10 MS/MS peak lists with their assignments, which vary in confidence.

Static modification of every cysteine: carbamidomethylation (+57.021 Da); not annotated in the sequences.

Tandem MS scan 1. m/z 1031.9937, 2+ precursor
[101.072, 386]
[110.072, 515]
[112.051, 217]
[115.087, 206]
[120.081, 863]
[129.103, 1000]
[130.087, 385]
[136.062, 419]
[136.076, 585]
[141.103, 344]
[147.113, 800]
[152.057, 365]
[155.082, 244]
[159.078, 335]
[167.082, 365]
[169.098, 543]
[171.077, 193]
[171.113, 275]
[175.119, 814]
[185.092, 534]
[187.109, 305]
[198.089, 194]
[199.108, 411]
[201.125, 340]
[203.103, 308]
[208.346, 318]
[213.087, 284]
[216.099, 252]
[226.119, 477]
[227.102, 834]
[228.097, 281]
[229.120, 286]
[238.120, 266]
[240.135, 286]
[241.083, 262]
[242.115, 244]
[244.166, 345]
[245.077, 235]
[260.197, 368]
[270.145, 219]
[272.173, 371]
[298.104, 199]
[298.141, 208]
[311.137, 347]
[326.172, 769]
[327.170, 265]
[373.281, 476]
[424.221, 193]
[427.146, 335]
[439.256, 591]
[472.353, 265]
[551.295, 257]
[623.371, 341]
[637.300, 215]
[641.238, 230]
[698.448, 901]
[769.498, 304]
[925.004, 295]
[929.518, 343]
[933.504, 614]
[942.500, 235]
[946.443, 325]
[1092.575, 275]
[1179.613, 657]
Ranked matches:
- VSTGS[+79.9663]TGTISYCAPEVLIK (long shot, 25%)
- VSTGST[+79.9663]GTISYCAPEVLIK (long shot, 25%)
- VS[+79.9663]TGSTGTISYCAPEVLIK (long shot, 15%)
- VST[+79.9663]GSTGTISYCAPEVLIK (long shot, 15%)
- anything else (long shot, 20%)
Fragment matches (top candidate):
129.10 → y1-H2O
130.09 → y1-NH3
136.08 → Imm-Y
147.11 → y1
169.10 → b2-H2O
187.11 → b2
260.20 → y2
270.15 → b3-H2O
298.14 → internal APE
326.17 → internal PEV
327.17 → b4-H2O
373.28 → y3
439.26 → internal PEVL
472.35 → y4
698.45 → y6
769.50 → y7
929.52 → y8
1092.58 → y9
1179.61 → y10

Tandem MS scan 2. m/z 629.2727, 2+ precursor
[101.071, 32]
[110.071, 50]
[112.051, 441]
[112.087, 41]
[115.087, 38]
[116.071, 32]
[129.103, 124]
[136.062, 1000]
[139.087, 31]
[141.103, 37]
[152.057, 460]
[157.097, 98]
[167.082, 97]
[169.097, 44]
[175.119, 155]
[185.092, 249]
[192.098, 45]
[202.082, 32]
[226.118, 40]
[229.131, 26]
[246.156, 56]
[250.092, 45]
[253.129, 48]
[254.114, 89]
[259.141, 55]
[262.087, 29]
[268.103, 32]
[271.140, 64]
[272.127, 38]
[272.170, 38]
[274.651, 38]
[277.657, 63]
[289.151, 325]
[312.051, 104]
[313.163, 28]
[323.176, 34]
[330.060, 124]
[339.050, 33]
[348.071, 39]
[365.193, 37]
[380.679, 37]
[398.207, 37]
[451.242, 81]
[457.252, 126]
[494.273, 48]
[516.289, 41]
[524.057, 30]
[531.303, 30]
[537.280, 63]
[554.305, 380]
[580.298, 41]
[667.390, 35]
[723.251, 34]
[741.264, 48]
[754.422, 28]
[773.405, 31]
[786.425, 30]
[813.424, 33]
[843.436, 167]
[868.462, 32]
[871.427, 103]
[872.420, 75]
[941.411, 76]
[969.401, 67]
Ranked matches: not identified

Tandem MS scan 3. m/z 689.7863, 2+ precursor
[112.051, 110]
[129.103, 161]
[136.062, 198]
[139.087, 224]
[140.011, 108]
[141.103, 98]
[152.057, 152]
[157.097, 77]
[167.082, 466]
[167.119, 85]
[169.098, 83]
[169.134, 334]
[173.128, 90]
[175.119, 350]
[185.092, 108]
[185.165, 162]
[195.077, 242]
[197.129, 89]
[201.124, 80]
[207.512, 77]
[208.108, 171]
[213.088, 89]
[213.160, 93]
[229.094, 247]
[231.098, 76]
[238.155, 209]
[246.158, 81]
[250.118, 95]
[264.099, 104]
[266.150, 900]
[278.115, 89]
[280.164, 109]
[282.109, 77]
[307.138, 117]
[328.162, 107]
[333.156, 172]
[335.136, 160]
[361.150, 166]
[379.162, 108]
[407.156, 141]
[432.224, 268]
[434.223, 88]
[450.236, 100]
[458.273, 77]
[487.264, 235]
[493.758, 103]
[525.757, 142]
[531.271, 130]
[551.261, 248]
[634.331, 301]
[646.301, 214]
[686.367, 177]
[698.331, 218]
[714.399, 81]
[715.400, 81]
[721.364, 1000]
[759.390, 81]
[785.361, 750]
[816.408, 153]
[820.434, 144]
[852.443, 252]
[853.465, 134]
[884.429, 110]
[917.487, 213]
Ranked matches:
- ETS[+79.9663]PVSFGM[+15.9949]TAR (near certain, 98%)
Formula: C54H88N15O23PS
Fragment matches:
175.12 → y1
213.09 → b2-H2O
231.10 → b2
246.16 → y2
487.26 → y5-CH4SO
525.76 → y10-H3PO4(2+)
551.26 → y5
634.33 → y6-CH4SO
698.33 → y6
721.36 → y7-CH4SO
785.36 → y7
820.43 → y8-CH4SO
884.43 → y8
917.49 → y9-CH4SO

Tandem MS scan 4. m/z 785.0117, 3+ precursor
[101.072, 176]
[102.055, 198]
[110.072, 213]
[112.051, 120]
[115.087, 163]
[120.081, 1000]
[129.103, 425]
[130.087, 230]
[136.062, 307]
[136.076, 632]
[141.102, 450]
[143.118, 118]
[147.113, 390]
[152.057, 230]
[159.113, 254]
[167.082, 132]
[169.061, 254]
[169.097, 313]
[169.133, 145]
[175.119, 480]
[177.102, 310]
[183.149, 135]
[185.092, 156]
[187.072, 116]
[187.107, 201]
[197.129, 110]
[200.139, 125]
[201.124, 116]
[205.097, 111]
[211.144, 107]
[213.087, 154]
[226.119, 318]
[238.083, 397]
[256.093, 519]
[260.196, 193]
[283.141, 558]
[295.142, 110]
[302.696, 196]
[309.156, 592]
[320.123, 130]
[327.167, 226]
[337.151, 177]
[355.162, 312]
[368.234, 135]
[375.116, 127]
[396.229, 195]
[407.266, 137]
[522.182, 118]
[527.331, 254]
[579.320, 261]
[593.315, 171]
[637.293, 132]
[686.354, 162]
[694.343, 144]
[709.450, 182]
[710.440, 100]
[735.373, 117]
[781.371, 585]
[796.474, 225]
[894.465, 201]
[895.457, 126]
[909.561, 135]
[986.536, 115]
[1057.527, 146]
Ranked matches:
- EGS[+79.9663]VPANINGEM[+15.9949]YISDGDFIK via the M+1 peak (very likely, 95%)
Formula: C98H151N24O39PS
Fragment matches:
102.06 → a1
120.08 → Imm-F
129.10 → y1-H2O
130.09 → y1-NH3
136.08 → Imm-Y
147.11 → y1
169.06 → b2-H2O
187.07 → b2
256.09 → b3-H3PO4
260.20 → y2
283.14 → internal PAN
320.12 → internal GDF
355.16 → b4-H3PO4
375.12 → internal SDGD
396.23 → internal PANI
407.27 → y3
579.32 → y5
637.29 → b7-H3PO4
694.34 → y6
781.37 → y7
894.47 → y8
895.46 → y8+i
1057.53 → y9

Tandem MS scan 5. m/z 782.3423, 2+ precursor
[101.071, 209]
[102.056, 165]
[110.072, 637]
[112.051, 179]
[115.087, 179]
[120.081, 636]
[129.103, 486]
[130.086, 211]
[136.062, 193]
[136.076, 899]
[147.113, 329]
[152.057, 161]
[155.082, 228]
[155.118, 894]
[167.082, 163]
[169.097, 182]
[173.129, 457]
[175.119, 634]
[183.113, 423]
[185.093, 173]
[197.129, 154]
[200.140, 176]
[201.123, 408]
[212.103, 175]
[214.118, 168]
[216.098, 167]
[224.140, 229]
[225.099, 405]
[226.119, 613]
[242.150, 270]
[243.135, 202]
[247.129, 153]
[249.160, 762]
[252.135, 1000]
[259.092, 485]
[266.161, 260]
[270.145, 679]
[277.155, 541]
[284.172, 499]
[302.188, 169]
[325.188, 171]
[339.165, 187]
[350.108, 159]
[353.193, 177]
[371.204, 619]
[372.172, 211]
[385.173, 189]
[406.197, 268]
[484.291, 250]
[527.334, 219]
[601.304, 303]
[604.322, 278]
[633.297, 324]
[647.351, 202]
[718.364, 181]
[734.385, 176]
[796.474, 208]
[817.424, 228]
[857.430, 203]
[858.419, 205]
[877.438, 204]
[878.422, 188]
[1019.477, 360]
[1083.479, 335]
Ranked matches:
- ISS[+79.9663]ISDM[+15.9949]SYLSHK (very likely, 95%)
Formula: C63H103N16O26PS
Fragment matches:
110.07 → Imm-H
129.10 → y1-H2O
130.09 → y1-NH3
136.08 → Imm-Y
147.11 → y1
173.13 → a2
183.11 → b2-H2O
201.12 → b2
266.16 → y2-H2O
270.15 → b3-H3PO4
284.17 → y2
350.11 → b3-H2O
353.19 → y3-H2O
371.20 → y3
484.29 → y4
633.30 → y11-H3PO4(2+)
647.35 → y5
734.39 → y6
817.42 → y7-CH4SO
1019.48 → y9-CH4SO
1083.48 → y9

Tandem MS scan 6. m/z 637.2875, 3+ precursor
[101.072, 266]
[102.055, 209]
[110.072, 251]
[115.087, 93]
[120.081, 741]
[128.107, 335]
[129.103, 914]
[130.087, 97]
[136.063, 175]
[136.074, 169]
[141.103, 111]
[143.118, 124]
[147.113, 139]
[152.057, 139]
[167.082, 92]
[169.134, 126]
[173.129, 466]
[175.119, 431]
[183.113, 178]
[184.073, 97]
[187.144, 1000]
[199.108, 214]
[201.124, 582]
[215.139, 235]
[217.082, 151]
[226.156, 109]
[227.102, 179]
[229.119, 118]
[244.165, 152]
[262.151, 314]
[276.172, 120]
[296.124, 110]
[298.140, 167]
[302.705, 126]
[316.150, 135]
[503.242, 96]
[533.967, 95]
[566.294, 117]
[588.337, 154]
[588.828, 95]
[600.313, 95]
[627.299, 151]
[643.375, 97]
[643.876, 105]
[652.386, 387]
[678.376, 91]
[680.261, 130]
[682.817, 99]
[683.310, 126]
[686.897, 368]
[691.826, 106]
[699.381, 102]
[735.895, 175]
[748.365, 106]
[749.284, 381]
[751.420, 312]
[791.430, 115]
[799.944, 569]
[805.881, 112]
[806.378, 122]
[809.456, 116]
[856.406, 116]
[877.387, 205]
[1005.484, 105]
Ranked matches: unidentified

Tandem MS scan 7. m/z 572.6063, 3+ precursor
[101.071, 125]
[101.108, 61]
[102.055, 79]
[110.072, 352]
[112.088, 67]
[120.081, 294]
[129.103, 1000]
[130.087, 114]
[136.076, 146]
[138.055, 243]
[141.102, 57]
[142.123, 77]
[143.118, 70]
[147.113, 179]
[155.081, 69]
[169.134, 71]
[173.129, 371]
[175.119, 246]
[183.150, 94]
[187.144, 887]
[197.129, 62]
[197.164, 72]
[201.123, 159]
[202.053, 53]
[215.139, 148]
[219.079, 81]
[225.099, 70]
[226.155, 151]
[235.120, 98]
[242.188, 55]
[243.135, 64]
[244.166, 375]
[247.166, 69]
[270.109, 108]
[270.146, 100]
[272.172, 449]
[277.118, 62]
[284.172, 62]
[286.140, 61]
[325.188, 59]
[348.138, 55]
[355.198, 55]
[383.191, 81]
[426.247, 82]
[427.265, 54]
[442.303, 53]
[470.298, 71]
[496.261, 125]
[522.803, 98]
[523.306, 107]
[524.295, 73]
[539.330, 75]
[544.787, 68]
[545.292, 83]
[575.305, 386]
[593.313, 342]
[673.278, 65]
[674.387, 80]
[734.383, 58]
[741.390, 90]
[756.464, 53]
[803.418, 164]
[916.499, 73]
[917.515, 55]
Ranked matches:
- TIAM[+15.9949]PPHLQYHS[+79.9663]PK (near certain, 99%)
Formula: C74H115N20O23PS
Fragment matches:
101.07 → Imm-Q
101.11 → Imm-K
110.07 → Imm-H
129.10 → y1-H2O
130.09 → y1-NH3
136.08 → Imm-Y
147.11 → y1
187.14 → a2
197.13 → b2-H2O
215.14 → b2
226.16 → y2-H2O
244.17 → y2
496.26 → y8-H3PO4(2+)
544.79 → y9-H3PO4(2+)
545.29 → y9-H3PO4(2+)+i
593.31 → y10-H3PO4(2+)
741.39 → y6-H3PO4

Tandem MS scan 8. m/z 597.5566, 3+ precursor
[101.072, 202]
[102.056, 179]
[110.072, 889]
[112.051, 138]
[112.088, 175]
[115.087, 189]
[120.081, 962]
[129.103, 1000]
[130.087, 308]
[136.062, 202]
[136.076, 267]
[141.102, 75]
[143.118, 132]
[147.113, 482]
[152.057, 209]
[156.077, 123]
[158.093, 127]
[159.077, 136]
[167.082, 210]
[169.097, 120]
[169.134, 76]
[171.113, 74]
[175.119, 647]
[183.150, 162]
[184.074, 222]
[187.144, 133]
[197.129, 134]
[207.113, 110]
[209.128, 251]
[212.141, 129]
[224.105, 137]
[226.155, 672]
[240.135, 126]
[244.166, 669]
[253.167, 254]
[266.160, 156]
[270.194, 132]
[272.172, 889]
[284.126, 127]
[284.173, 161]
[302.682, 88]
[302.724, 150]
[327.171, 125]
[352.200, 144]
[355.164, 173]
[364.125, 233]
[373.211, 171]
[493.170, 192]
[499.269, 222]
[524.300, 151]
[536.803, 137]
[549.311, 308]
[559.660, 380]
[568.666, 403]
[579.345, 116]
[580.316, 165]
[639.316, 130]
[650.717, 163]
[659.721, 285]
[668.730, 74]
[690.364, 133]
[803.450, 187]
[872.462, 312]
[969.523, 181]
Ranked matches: unidentified

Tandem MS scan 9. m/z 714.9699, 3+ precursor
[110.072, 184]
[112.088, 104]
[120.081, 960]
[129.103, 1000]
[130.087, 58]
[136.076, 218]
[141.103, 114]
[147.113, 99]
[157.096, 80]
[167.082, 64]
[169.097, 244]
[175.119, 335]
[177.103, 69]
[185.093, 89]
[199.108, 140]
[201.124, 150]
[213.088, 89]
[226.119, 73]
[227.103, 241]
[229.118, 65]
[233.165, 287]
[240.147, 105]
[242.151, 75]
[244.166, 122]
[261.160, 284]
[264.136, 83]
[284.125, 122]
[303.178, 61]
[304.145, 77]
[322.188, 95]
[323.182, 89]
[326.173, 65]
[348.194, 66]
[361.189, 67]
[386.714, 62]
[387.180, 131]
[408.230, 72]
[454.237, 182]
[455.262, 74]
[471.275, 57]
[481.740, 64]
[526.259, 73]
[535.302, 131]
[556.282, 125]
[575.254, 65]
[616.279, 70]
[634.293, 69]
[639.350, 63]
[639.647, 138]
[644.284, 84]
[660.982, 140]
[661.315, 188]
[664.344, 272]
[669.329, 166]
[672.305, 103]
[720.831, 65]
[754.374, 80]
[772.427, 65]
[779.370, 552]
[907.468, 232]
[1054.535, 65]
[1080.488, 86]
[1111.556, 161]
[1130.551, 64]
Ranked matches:
- RM[+15.9949]TM[+15.9949]SS[+79.9663]PEGFKDENVFR (toss-up, 55%)
- RM[+15.9949]T[+79.9663]M[+15.9949]SSPEGFKDENVFR (long shot, 25%)
- RM[+15.9949]TM[+15.9949]S[+79.9663]SPEGFKDENVFR (long shot, 15%)
Fragment matches (top candidate):
112.09 → Imm-R-NH3
120.08 → Imm-F
175.12 → y1
240.15 → b2-CH4SO
284.13 → internal PEG
304.15 → b2
322.19 → y2
361.19 → internal NVF
387.18 → b3-H2O
454.24 → y7(2+)
535.30 → y4
556.28 → y9(2+)
575.25 → b5-CH4SO
664.34 → y5
669.33 → y11(2+)
779.37 → y6
907.47 → y7
1054.54 → y8
1111.56 → y9

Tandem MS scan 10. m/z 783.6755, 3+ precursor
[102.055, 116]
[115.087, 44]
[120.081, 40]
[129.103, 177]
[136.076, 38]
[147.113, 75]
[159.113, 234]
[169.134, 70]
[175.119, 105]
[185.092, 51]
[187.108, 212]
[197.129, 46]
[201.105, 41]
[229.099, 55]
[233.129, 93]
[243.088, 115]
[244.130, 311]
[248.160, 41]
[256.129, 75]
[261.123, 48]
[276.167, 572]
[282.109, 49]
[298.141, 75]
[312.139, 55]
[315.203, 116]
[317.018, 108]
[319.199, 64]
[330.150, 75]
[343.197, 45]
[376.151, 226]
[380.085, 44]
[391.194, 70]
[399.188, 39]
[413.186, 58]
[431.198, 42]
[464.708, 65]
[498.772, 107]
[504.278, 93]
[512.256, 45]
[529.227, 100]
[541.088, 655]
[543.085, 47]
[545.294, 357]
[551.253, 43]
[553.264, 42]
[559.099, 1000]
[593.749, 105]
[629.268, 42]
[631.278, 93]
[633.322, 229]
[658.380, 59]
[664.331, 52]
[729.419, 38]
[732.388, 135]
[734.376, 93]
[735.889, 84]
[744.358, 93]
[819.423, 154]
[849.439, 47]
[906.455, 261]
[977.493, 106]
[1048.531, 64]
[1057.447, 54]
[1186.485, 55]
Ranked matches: no peptide assigned

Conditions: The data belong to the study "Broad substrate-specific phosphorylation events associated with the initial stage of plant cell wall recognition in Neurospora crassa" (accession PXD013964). The sample was prepared from Neurospora crassa. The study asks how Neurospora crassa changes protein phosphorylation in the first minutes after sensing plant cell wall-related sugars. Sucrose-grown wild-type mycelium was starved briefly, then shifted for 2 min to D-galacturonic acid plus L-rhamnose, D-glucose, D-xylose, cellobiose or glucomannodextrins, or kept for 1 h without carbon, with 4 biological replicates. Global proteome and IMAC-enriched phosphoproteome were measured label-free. Mycelia lysed, reduced, alkylated, trypsin digested, C18 desalted; 200 µg peptides enriched for phosphopeptides by Fe3+-NTA IMAC; label-free LC-MS/MS on Q Exactive (HF) for global and phospho-proteome.